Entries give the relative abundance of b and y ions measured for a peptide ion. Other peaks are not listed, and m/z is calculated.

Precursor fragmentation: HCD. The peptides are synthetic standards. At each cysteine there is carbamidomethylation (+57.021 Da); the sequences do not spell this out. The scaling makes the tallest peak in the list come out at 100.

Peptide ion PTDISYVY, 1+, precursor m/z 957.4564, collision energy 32
> 199.1077 | 9 (b2)
> 281.1496 | 2 (y2)
> 314.1347 | 100 (b3)
> 427.2187 | 22 (b4)
> 514.2507 | 15 (b5)
> 677.3141 | 10 (b6)
> 776.3825 | 6 (b7)

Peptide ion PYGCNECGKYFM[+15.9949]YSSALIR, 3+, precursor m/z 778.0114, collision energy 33
> 175.1190 | 47 (y1)
> 261.1234 | 46 (b2)
> 288.2030 | 14 (y2)
> 318.1448 | 27 (b3)
> 401.2871 | 12 (y3)
> 472.3242 | 15 (y4)
> 478.1755 | 17 (b4)
> 478.7471 | 2 (y8^2+)
> 559.3562 | 46 (y5)
> 592.2184 | 9 (b5)
> 615.2393 | 7 (b10^2+)
> 646.3882 | 81 (y6)
> 688.7736 | 2 (b11^2+)
> 697.8605 | 5 (y11^2+)
> 721.2610 | 14 (b6)
> 726.3712 | 9 (y12^2+)
> 806.3865 | 14 (y13^2+)
> 809.4516 | 100 (y7)
> 870.9078 | 6 (y14^2+)
> 881.2916 | 7 (b7)
> 927.9293 | 9 (y15^2+)
> 938.3131 | 5 (b8)
> 956.4870 | 29 (y8)
> 1007.9446 | 8 (y16^2+)
> 1036.4553 | 36 (y17^2+)
> 1066.4081 | 9 (b9)
> 1103.5554 | 29 (y9)
> 1117.9871 | 19 (y18^2+)
> 1229.4714 | 2 (b10)
> 1266.6188 | 25 (y10)
> 1394.7137 | 3 (y11)
> 1451.7351 | 7 (y12)
> 1611.7657 | 4 (y13)

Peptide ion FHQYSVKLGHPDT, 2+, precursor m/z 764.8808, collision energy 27
> 235.0925 | 2 (y2)
> 285.1346 | 100 (b2)
> 332.1452 | 48 (y3)
> 413.1932 | 40 (b3)
> 469.2041 | 5 (y4)
> 526.2256 | 8 (y5)
> 576.2565 | 8 (b4)
> 599.3118 | 8 (b10^2+)
> 622.8171 | 5 (y11^2+)
> 639.3097 | 9 (y6)
> 647.8382 | 1 (b11^2+)
> 663.2885 | 3 (b5)
> 691.3466 | 22 (y12^2+)
> 705.3517 | 8 (b12^2+)
> 762.3569 | 5 (b6)
> 767.4046 | 10 (y7)
> 866.4730 | 4 (y8)
> 890.4519 | 2 (b7)
> 953.5051 | 14 (y9)
> 1003.5359 | 3 (b8)
> 1060.5575 | 2 (b9)
> 1116.5684 | 22 (y10)
> 1197.6163 | 17 (b10)
> 1244.6270 | 23 (y11)

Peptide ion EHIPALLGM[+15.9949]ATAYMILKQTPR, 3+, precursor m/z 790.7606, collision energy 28
> 175.1190 | 4 (y1)
> 267.1088 | 62 (b2)
> 272.1717 | 4 (y2)
> 373.2194 | 3 (y3)
> 380.1928 | 82 (b3)
> 501.2780 | 5 (y4)
> 629.3729 | 5 (y5)
> 661.3668 | 3 (b6)
> 742.4570 | 6 (y6)
> 770.4047 | 3 (y13^2+)
> 798.9155 | 8 (y14^2+)
> 855.4575 | 8 (y15^2+)
> 911.9995 | 5 (y16^2+)
> 986.5815 | 5 (y8)
> 996.0444 | 100 (y18^2+)
> 1052.5865 | 10 (y19^2+)
> 1149.6449 | 4 (y9)
> 1220.6820 | 4 (y10)
> 1321.7296 | 3 (y11)

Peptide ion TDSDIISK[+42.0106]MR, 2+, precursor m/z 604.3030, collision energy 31
> 175.1190 | 6 (y1)
> 217.0819 | 37 (b2)
> 304.1139 | 6 (b3)
> 306.1594 | 7 (y2)
> 419.1409 | 35 (b4)
> 476.2650 | 11 (y3)
> 532.2249 | 12 (b5)
> 563.2970 | 76 (y4)
> 645.3090 | 2 (b6)
> 676.3810 | 100 (y5)
> 789.4651 | 30 (y6)
> 904.4921 | 20 (y7)
> 991.5241 | 41 (y8)
> 1106.5510 | 5 (y9)

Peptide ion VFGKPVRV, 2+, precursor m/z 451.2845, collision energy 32
> 235.6579 | 2 (y4^2+)
> 247.1441 | 10 (b2)
> 274.1874 | 2 (y2)
> 299.7054 | 4 (y5^2+)
> 304.1656 | 2 (b3)
> 328.2161 | 7 (y6^2+)
> 373.2558 | 1 (y3)
> 392.7451 | 1 (b7^2+)
> 401.7503 | 58 (y7^2+)
> 470.3085 | 100 (y4)
> 598.4035 | 8 (y5)
> 655.4250 | 91 (y6)
> 802.4934 | 19 (y7)

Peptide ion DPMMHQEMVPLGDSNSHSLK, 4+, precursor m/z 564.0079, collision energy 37
> 147.1128 | 24 (y1)
> 213.0870 | 11 (b2)
> 260.1969 | 8 (y2)
> 344.1275 | 7 (b3)
> 347.2289 | 16 (y3)
> 370.6464 | 6 (b6^2+)
> 385.5315 | 18 (y11^3+)
> 386.7010 | 8 (y7^2+)
> 435.1677 | 24 (b7^2+)
> 444.2145 | 3 (y8^2+)
> 472.7253 | 23 (y9^2+)
> 475.1679 | 3 (b4)
> 484.2878 | 16 (y4)
> 500.6879 | 12 (b8^2+)
> 529.2673 | 19 (y10^2+)
> 550.2221 | 3 (b9^2+)
> 571.3198 | 17 (y5)
> 577.7936 | 38 (y11^2+)
> 612.2269 | 13 (b5)
> 685.3628 | 6 (y6)
> 740.2855 | 16 (b6)
> 772.3948 | 24 (y7)
> 869.3281 | 52 (b7)
> 887.4218 | 15 (y8)
> 944.4432 | 100 (y9)
> 1000.3685 | 37 (b8)
> 1057.5272 | 38 (y10)
> 1099.4369 | 10 (b9)
> 1154.5801 | 12 (y11)

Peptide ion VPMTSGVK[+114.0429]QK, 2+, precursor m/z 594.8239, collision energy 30
> 147.1128 | 3 (y1)
> 197.1284 | 12 (b2)
> 275.1714 | 2 (y2)
> 328.1689 | 3 (b3)
> 429.2166 | 3 (b4)
> 431.2431 | 1 (y7^2+)
> 496.7633 | 3 (y8^2+)
> 517.3093 | 6 (y3)
> 545.2897 | 100 (y9^2+)
> 573.2701 | 2 (b6)
> 616.3777 | 2 (y4)
> 672.3385 | 2 (b7)
> 673.3992 | 8 (y5)
> 760.4312 | 17 (y6)
> 861.4789 | 34 (y7)
> 914.4764 | 2 (b8)
> 992.5193 | 24 (y8)
> 1042.5350 | 1 (b9)
> 1089.5721 | 7 (y9)

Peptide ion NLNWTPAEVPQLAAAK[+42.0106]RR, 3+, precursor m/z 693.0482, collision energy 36
> 175.1190 | 9 (y1)
> 228.1343 | 20 (b2)
> 342.1772 | 7 (b3)
> 526.8198 | 14 (y9^2+)
> 528.2565 | 1 (b4)
> 576.3540 | 16 (y10^2+)
> 640.8753 | 6 (y11^2+)
> 676.3939 | 8 (y12^2+)
> 724.9202 | 100 (y13^2+)
> 775.4441 | 30 (y14^2+)
> 868.4838 | 19 (y15^2+)
> 925.5052 | 21 (y16^2+)
> 1052.6323 | 10 (y9)
> 1448.8333 | 1 (y13)

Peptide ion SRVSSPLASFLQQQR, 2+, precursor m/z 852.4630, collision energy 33
> 175.1190 | 100 (y1)
> 244.1404 | 40 (b2)
> 303.1775 | 14 (y2)
> 343.2088 | 10 (b3)
> 430.2408 | 27 (b4)
> 431.2361 | 21 (y3)
> 517.2729 | 33 (b5)
> 559.2947 | 17 (y4)
> 594.3302 | 24 (y10^2+)
> 672.3787 | 51 (y5)
> 727.4097 | 24 (b7)
> 798.4468 | 35 (b8)
> 808.9470 | 11 (y14^2+)
> 819.4471 | 14 (y6)
> 885.4789 | 31 (b9)
> 906.4792 | 54 (y7)
> 977.5163 | 42 (y8)
> 1032.5472 | 35 (b10)
> 1090.6003 | 8 (y9)
> 1145.6313 | 32 (b11)
> 1187.6531 | 94 (y10)
> 1273.6899 | 38 (b12)
> 1274.6852 | 52 (y11)
> 1361.7172 | 57 (y12)
> 1401.7485 | 18 (b13)
> 1460.7856 | 49 (y13)
> 1529.8070 | 21 (b14)

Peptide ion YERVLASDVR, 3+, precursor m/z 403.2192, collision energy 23
> 175.1190 | 6 (y1)
> 195.1108 | 1 (y3^2+)
> 225.1108 | 3 (b3^2+)
> 238.6268 | 21 (y4^2+)
> 274.1454 | 15 (y5^2+)
> 274.1874 | 100 (y2)
> 274.6450 | 18 (b4^2+)
> 293.1132 | 5 (b2)
> 330.6874 | 3 (y6^2+)
> 331.1870 | 28 (b5^2+)
> 366.7056 | 11 (b6^2+)
> 389.2143 | 16 (y3)
> 410.2216 | 2 (b7^2+)
> 449.2143 | 5 (b3)
> 458.2722 | 14 (y8^2+)
> 467.7351 | 4 (b8^2+)
> 476.2463 | 35 (y4)
> 522.7935 | 30 (y9^2+)
> 547.2834 | 33 (y5)
> 548.2827 | 20 (b4)
> 660.3675 | 2 (y6)
> 661.3668 | 14 (b5)
> 732.4039 | 6 (b6)

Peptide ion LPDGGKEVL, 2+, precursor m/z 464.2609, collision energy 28
> 132.1019 | 5 (y1)
> 211.1441 | 4 (b2)
> 231.1703 | 2 (y2)
> 326.1711 | 1 (b3)
> 398.7136 | 8 (b8^2+)
> 407.7189 | 100 (y8^2+)
> 602.3508 | 8 (y6)
> 697.3515 | 3 (b7)
> 717.3777 | 18 (y7)
> 796.4199 | 4 (b8)
> 814.4305 | 14 (y8)

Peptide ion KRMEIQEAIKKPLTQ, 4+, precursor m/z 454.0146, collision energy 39
> 147.0764 | 100 (y1)
> 248.1241 | 43 (y2)
> 273.1469 | 7 (b4^2+)
> 285.2033 | 6 (b2)
> 329.6889 | 18 (b5^2+)
> 357.7291 | 1 (y6^2+)
> 361.2082 | 1 (y3)
> 393.7182 | 11 (b6^2+)
> 416.2438 | 3 (b3)
> 458.2609 | 25 (y4)
> 493.7580 | 8 (b8^2+)
> 545.2864 | 26 (b4)
> 586.3559 | 10 (y5)
> 614.3475 | 3 (b10^2+)
> 658.3705 | 14 (b5)
> 678.3950 | 1 (b11^2+)
> 714.4509 | 10 (y6)
> 786.4291 | 6 (b6)
> 827.5349 | 1 (y7)
> 915.4717 | 4 (b7)
> 986.5088 | 4 (b8)
> 1099.5929 | 3 (b9)

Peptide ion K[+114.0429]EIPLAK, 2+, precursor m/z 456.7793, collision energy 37
> 147.1128 | 44 (y1)
> 218.1499 | 57 (y2)
> 331.2340 | 12 (y3)
> 372.1878 | 11 (b2)
> 428.2867 | 100 (y4)
> 485.2718 | 24 (b3)
> 541.3708 | 28 (y5)
> 582.3246 | 5 (b4)
> 670.4134 | 15 (y6)
> 695.4086 | 3 (b5)